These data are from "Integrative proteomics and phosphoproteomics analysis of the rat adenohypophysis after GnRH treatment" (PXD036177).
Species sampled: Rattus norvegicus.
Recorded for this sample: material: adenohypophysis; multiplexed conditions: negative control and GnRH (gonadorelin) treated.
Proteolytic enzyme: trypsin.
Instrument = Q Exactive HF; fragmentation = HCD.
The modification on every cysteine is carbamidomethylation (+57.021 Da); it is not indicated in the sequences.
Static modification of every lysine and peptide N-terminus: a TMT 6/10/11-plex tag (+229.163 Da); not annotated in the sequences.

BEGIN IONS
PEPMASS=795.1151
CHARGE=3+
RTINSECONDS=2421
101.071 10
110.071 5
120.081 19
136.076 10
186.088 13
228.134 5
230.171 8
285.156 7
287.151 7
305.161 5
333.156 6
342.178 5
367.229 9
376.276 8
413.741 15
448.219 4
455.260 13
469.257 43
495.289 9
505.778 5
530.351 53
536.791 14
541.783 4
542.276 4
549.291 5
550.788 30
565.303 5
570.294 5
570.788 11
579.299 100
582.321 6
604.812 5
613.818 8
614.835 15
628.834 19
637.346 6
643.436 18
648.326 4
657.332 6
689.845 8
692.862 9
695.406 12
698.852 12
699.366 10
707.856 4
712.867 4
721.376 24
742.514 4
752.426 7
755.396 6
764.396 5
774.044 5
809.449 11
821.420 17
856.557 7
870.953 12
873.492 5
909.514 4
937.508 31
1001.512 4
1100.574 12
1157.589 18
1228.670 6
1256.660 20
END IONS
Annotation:
- 110.07: imm H
- 230.17: whole tag
- 376.28: y1
- 505.78: b7^2
- 530.35: y3
- 549.29: b8^2
- 604.81: b9-18^2
- 613.82: b9^2
- 643.44: y4
- 648.33: b10-18^2
- 657.33: b10^2
- 698.85: b11-18^2
- 707.86: b11^2
- 755.40: b12-18^2
- 764.40: b12^2
- 821.42: b13^2
- 856.56: y6
- 870.95: b14^2
- 873.49: b6
Candidate sequences:
1. ISVTNEHSESTLNVLPGK	99%
Elemental formula: C98[13C]8H177N25[15N]2O34 | Calculated monoisotopic mass: 2382.3160 Da | Mass error: +3.1 ppm | Intensity explained: 25% | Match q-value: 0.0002 | Protein match: Phosphatidylinositol 4-kinase alpha (Pi4ka, O08662) | Residues the ladder does not order: I1-E6, P16-G17